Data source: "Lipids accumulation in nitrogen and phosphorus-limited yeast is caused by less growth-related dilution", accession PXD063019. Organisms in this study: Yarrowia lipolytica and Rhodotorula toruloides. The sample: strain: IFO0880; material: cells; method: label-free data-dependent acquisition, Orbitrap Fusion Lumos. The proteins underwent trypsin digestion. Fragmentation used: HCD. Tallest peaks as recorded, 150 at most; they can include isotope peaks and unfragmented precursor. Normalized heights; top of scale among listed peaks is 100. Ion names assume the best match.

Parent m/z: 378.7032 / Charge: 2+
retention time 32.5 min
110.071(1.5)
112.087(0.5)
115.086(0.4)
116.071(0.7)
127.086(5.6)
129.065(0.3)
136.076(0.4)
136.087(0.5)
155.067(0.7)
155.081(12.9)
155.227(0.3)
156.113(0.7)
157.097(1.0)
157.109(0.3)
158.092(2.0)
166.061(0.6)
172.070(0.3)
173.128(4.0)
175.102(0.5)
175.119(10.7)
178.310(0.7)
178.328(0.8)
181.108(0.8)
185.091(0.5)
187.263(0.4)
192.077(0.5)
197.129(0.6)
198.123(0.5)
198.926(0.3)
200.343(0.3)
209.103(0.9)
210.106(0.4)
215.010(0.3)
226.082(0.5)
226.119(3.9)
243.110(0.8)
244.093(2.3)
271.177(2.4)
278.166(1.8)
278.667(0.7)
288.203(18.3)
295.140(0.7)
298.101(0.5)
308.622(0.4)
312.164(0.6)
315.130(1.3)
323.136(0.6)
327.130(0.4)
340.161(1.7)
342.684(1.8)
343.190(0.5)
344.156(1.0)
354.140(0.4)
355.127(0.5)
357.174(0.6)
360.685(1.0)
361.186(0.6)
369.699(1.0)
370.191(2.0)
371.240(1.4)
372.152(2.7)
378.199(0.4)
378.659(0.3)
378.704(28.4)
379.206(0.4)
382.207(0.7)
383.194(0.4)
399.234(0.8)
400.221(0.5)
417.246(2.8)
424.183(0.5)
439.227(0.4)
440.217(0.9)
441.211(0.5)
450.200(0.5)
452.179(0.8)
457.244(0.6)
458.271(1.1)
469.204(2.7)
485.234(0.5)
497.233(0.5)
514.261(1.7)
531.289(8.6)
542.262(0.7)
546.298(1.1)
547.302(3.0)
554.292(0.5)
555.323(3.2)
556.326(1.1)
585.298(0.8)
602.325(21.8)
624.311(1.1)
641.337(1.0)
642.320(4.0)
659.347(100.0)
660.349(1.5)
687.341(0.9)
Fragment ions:
y1 +R: 175.119
y2 +I: 288.203
y3 +E: 417.246
y4 +N: 531.289
y5 +A: 602.325
y6 +G: 659.347
b2 +PG: 155.081
b3 +A: 226.119
b4 +N: 340.161
b5 +E: 469.204
y1-H2O: 157.109
y1-NH3: 158.092
y2-NH3: 271.177
y3-H2O: 399.234
y3-NH3: 400.221
y4-NH3: 514.261
y5-NH3: 585.298
y6-H2O: 641.337
y6-NH3: 642.320
b4-NH3: 323.136
b5-NH3: 452.179
a2: 127.086
a3: 198.123
a4: 312.164
a5: 441.211
precursor-H2O++: 369.699
precursor-NH3++: 370.191
precursor++: 378.704
int. GA: 129.065
int. NE-H2O: 226.082
int. GAN: 243.110
int. NE: 244.093
int. ANE: 315.130
int. GANE: 372.152
immonium R-NH3: 112.087
precursor++ iso1: 379.206
y6 iso1: 660.349
Potential peptides:
#1 PGANEIR (99%)
Elemental formula: C31H53N11O11
Theoretical neutral mass: 755.3926 Da
Precursor mass error: -1.0 ppm
Share of listed intensity explained: 83%
Bond coverage: 6 of 6
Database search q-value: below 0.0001
Order not fixed by the main ion series: none